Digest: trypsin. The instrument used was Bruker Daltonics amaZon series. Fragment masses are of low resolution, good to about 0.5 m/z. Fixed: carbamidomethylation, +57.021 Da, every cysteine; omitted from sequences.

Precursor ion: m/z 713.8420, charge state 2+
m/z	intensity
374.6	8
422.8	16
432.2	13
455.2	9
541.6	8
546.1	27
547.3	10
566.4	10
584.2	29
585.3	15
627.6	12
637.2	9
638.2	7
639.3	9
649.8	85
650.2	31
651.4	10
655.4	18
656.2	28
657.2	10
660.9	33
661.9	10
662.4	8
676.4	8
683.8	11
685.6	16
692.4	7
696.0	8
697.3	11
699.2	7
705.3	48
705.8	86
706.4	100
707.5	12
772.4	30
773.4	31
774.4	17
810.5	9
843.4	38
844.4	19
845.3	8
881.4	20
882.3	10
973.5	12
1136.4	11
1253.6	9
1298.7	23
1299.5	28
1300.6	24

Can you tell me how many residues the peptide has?
The peptide has 11 residues.

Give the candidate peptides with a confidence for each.
KYYEAPENQER
P(correct): 99%

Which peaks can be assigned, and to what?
{"y3": 432.2, "b3": 455.2, "y4": 546.1, "y4 13C": 547.3, "b4-H2O": 566.4, "b4": 584.2, "b4 13C": 585.3, "b5-H2O": 637.2, "y10++": 649.8, "b5": 655.4, "precursor-NH3++": 705.8, "y6": 772.4, "y7": 843.4, "y7 13C": 844.4, "b7": 881.4, "b7 13C": 882.3, "y10": 1298.7}

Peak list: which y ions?
y3, y4, y6, y7 and y10.

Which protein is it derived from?
Trigger factor (tig, S7UND9), residues 395 to 405.